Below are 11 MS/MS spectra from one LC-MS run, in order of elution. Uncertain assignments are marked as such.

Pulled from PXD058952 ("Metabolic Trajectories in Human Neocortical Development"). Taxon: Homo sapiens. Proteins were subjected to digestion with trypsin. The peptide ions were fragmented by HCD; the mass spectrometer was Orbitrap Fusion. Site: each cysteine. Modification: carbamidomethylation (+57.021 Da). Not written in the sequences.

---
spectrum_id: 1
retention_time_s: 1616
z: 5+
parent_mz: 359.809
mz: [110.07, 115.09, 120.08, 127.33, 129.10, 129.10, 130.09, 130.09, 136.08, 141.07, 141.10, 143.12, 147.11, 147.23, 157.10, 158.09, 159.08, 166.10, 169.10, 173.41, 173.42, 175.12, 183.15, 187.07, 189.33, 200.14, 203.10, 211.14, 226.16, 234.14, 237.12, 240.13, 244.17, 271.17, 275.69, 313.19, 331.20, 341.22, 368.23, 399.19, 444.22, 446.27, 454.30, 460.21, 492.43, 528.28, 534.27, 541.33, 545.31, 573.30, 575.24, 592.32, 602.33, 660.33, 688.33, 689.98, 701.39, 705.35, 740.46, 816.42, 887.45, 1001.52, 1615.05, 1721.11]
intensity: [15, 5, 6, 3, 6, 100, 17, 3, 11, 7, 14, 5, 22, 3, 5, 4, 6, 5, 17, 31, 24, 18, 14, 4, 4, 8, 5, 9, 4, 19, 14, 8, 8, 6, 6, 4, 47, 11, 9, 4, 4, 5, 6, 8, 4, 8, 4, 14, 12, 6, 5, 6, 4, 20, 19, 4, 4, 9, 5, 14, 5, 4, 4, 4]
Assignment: ADSRESLKPAAKPLPSK
Match probability: 90%
Runners-up: -
Peaks accounted for: 129.10 is y1-H2O, 130.09 is y1-NH3, 147.11 is y1, 157.10 is y3-H2O²⁺, 159.08 is a2, 166.10 is y3²⁺, 187.07 is b2, 234.14 is y2, 240.13 is PAA internal, 271.17 is y5²⁺, 313.19 is y3-H2O, 331.20 is y3, 368.23 is KPAA internal, 446.27 is y9-NH3²⁺, 460.21 is SRES internal, 528.28 is b10²⁺, 541.33 is y5, 740.46 is y7, 887.45 is b8

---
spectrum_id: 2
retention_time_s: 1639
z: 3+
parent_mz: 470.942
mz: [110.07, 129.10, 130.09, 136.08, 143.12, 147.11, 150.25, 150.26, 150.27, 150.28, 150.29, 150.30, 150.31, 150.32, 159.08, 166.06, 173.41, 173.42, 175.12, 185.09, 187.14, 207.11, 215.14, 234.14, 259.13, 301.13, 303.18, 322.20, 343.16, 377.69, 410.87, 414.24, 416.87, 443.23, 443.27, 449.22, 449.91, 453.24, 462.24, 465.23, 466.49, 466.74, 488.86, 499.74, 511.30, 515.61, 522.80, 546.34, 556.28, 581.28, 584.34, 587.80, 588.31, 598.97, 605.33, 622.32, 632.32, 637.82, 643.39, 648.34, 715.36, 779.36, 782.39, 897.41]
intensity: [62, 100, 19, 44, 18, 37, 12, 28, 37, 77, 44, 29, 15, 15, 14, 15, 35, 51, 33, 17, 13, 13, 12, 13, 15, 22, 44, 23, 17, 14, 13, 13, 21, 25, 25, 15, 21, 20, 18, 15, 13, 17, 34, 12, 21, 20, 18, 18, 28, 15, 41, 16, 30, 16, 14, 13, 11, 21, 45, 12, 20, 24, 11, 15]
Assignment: KPTGSLPSPSGVRK
Match probability: 90%
Runners-up: -
Peaks accounted for: 129.10 is y1-H2O, 130.09 is y1-NH3, 147.11 is y1, 322.20 is y6²⁺, 414.24 is y8²⁺, 453.24 is b5-H2O, 546.34 is y5, 584.34 is b6, 643.39 is y6

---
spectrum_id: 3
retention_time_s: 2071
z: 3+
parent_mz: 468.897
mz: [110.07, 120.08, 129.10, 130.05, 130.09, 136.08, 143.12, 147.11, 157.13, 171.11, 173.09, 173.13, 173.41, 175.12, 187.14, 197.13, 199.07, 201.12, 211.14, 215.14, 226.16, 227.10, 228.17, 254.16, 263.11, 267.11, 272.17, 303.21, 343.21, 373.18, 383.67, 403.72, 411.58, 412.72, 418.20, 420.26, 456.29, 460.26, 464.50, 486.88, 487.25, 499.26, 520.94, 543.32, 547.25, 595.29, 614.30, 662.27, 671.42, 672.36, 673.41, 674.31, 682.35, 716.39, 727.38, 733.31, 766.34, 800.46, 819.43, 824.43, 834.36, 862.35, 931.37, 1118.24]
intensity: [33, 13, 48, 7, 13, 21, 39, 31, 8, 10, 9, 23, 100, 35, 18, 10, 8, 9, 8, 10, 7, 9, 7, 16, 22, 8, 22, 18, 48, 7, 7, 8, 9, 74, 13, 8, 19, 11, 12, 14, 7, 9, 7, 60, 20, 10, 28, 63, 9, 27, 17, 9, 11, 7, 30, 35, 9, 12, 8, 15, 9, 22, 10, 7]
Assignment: RSSSEDAESLAPR
Match probability: 99%
Runners-up: -
Peaks accounted for: 175.12 is y1, 254.16 is y2-H2O, 272.17 is y2, 343.21 is y3, 418.20 is b4, 456.29 is y4, 543.32 is y5, 547.25 is b5, 662.27 is b6, 672.36 is y6, 733.31 is b7, 834.36 is a8, 862.35 is b8, 931.37 is b9-H2O

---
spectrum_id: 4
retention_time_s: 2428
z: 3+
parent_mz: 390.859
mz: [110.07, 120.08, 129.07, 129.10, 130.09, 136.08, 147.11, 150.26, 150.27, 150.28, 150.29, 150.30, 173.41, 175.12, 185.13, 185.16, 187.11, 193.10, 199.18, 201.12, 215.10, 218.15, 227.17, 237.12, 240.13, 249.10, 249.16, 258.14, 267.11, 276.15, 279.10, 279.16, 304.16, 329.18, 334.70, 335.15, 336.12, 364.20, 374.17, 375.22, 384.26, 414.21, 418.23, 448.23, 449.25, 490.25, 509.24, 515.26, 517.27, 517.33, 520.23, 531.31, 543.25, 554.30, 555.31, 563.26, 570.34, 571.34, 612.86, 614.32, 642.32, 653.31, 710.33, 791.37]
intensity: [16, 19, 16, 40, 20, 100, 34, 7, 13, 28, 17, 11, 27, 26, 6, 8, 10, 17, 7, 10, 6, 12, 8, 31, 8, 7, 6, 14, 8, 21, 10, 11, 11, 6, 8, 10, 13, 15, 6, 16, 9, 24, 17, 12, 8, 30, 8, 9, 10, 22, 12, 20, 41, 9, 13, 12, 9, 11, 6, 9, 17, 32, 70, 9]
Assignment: LEHEVDLCR
Match probability: 90%
Runners-up: -
Peaks accounted for: 110.07 is immonium H, 175.12 is y1, 335.15 is y2, 448.23 is y3, 509.24 is b4, 520.23 is y8-H2O²⁺, 563.26 is y4, 791.37 is y6
Probably co-isolated: RAADEVLAEAK (3+, m/z 391.55): 147.11 is y1, 218.15 is y2, 414.21 is b4, 418.23 is y4, 531.31 is y5, 543.25 is b5, 642.32 is b6

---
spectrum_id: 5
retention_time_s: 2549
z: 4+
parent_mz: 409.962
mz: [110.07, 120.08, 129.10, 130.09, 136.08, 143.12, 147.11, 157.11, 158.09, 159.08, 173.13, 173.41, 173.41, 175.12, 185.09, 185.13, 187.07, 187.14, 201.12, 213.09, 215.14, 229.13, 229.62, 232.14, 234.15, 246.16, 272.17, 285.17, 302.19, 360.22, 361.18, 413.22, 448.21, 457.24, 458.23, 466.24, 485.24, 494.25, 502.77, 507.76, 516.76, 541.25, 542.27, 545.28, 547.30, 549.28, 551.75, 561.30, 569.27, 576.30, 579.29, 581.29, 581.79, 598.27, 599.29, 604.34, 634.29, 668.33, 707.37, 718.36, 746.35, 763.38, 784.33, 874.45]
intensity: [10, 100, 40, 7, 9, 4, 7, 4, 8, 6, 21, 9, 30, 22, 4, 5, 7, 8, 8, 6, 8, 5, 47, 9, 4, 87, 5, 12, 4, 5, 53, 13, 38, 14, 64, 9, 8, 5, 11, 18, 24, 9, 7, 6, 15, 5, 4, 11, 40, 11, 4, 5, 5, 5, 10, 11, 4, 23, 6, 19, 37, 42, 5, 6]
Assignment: RQQEGFKGTFPDAR
Match probability: 99%
Runners-up: -
Peaks accounted for: 120.08 is immonium F, 157.11 is y1-H2O, 158.09 is y1-NH3, 159.08 is GT internal, 175.12 is y1, 185.09 is PD-CO internal, 187.07 is EG internal, 213.09 is PD internal, 229.13 is y2-NH3, 229.62 is y4²⁺, 246.16 is y2, 285.17 is b2, 361.18 is y3, 413.22 is b3, 457.24 is b8-H2O²⁺, 458.23 is y4, 466.24 is b8²⁺, 507.76 is b9-H2O²⁺, 516.76 is b9²⁺, 542.27 is b4, 581.29 is b10-H2O²⁺, 581.79 is b10-H2O²⁺ iso1, 599.29 is b5, 718.36 is a6, 746.35 is b6, 874.45 is b7

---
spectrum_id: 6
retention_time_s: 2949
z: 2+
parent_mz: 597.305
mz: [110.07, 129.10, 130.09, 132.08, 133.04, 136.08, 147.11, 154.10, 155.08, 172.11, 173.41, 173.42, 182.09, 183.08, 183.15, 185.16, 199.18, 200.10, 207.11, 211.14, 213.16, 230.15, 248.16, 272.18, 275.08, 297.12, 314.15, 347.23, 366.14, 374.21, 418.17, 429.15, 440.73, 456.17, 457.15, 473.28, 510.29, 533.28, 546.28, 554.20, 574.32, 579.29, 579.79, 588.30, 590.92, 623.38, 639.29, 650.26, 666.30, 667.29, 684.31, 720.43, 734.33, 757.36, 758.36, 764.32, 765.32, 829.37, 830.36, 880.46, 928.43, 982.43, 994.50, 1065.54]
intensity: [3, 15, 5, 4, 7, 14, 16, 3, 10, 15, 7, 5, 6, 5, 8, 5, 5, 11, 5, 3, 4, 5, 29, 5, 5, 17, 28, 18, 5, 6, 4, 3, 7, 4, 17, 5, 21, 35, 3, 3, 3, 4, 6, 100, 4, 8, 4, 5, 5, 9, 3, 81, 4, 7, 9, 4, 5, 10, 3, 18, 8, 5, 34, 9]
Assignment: QANCPLYVTK
Match probability: 99%
Runners-up: -
Peaks accounted for: 129.10 is y1-H2O, 130.09 is y1-NH3, 133.04 is immonium C(cam), 136.08 is immonium Y, 147.11 is y1, 172.11 is a2, 182.09 is b2-H2O, 183.08 is b2-NH3, 183.15 is PL-CO internal, 200.10 is b2, 211.14 is PL internal, 230.15 is y2-H2O, 248.16 is y2, 275.08 is NC internal, 297.12 is b3-NH3, 314.15 is b3, 347.23 is y3, 374.21 is PLY internal, 440.73 is y7²⁺, 456.17 is b4-H2O, 457.15 is b4-NH3, 473.28 is PLYV internal, 510.29 is y4, 554.20 is b5-NH3, 574.32 is PLYVT internal, 588.30 is parent-H2O²⁺, 623.38 is y5, 666.30 is b6-H2O, 667.29 is b6-NH3, 684.31 is b6, 720.43 is y6, 829.37 is b7-H2O, 830.36 is b7-NH3, 880.46 is y7, 928.43 is b8-H2O, 994.50 is y8, 1065.54 is y9

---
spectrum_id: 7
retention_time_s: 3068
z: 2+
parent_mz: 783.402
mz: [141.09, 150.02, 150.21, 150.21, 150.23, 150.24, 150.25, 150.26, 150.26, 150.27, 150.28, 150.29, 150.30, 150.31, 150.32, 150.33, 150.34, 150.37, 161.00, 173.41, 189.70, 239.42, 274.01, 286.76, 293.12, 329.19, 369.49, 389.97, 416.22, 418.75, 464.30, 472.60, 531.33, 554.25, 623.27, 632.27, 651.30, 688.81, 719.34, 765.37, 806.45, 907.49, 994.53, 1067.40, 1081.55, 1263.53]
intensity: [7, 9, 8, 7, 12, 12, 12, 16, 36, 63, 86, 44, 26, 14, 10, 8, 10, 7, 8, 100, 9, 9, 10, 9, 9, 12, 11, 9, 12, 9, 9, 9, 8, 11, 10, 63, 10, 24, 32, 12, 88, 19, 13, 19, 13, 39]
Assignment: ELAGNSSTPPPVSPGR
Match probability: 90%
Runners-up: -
Peaks accounted for: 329.19 is y3, 416.22 is y4, 554.25 is b6-H2O, 806.45 is y8, 907.49 is y9, 994.53 is y10, 1081.55 is y11

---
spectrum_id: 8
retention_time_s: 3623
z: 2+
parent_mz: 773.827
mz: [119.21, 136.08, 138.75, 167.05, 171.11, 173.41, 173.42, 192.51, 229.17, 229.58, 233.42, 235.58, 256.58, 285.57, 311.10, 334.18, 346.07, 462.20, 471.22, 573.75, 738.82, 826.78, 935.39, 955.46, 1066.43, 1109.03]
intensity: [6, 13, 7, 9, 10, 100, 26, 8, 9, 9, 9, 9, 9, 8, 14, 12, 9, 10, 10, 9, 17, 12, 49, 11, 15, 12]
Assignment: AVYM(ox)MPTEGDDSSK
Match probability: 85%
Runners-up: AVYMM(ox)PTEGDDSSK (prob. 5%)
Same sequence; the site is what is uncertain.
Peaks accounted for, assuming the first: 136.08 is immonium Y, 171.11 is b2, 334.18 is b3, 935.39 is y9, 1066.43 is y10

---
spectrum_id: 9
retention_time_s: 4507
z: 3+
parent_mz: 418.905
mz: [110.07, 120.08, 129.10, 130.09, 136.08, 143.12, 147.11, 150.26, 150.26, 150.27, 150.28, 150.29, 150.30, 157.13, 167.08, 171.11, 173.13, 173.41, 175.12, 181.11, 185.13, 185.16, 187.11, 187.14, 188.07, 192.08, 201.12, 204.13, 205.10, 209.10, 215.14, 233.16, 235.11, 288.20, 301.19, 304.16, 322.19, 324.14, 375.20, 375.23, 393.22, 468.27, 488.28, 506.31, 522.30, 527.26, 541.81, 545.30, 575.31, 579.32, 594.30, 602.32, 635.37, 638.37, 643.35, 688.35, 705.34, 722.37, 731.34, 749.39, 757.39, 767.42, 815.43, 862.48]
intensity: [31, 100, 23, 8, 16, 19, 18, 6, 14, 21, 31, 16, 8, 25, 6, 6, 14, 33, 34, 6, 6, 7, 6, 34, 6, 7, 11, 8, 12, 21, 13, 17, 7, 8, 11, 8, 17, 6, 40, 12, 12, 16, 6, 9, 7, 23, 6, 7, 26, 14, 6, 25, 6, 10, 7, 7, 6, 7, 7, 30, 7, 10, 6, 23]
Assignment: AIAHLFGGIAER
Match probability: 99%
Runners-up: -
Peaks accounted for: 110.07 is immonium H, 120.08 is immonium F, 157.13 is a2, 175.12 is y1, 185.13 is b2, 304.16 is y2, 322.19 is IAH internal, 375.20 is y3, 393.22 is b4, 488.28 is y4, 506.31 is b5, 545.30 is y5, 602.32 is y6, 635.37 is b6-H2O, 749.39 is y7, 767.42 is b8, 862.48 is y8

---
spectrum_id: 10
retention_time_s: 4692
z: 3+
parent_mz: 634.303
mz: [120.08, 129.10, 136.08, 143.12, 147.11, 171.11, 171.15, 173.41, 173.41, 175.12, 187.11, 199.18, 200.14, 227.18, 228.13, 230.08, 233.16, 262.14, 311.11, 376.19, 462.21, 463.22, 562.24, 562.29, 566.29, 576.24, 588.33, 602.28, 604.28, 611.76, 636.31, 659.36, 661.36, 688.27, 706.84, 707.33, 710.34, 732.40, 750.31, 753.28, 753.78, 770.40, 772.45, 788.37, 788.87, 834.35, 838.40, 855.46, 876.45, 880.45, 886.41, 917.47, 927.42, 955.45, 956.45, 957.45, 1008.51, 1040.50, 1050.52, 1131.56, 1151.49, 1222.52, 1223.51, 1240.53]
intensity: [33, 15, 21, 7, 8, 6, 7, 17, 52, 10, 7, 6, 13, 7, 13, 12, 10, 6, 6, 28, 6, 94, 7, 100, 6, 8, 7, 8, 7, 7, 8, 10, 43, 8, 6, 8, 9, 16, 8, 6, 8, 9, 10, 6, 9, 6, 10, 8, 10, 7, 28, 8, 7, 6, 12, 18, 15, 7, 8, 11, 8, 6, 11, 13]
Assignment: (pyro)-QAQREAEMDSIPMGLNK
Match probability: 60%
Runners-up: anything else (prob. 40%)
Peaks accounted for: 129.10 is y1-H2O, 147.11 is y1, 562.29 is y5, 659.36 is y6, 772.45 is y7

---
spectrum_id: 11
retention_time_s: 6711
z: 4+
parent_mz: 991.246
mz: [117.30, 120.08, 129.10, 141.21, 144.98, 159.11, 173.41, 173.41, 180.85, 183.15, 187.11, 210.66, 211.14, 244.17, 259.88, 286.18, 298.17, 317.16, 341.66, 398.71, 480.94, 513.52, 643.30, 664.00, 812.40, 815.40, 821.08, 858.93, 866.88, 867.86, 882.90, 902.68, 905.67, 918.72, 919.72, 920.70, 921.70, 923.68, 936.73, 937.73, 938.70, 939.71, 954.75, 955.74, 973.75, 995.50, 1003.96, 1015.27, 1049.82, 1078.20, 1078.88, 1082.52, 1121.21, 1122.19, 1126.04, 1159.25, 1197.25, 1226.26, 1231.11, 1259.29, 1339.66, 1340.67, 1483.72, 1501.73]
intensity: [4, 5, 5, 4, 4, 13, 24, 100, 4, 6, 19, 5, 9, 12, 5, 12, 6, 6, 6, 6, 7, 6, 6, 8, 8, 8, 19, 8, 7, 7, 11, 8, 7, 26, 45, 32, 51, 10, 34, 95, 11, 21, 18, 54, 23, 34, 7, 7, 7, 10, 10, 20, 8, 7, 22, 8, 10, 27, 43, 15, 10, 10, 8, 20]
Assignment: SVVSDLEADDVKGSVPLSSSPPATHFPDETEITNPVPK
Match probability: 90%
Runners-up: -
Peaks accounted for: 120.08 is immonium F, 129.10 is y1-H2O, 159.11 is a2, 187.11 is b2, 244.17 is y2, 286.18 is b3, 298.17 is PLS internal, 664.00 is y18³⁺, 812.40 is y14²⁺, 821.08 is y23³⁺, 995.50 is y18²⁺, 1078.20 is y31³⁺, 1082.52 is y20²⁺, 1121.21 is y32³⁺, 1126.04 is y21²⁺, 1197.25 is y34³⁺, 1226.26 is y35³⁺, 1231.11 is y23²⁺, 1259.29 is y36³⁺, 1339.66 is y12, 1340.67 is y12 iso1, 1483.72 is b15-H2O, 1501.73 is b15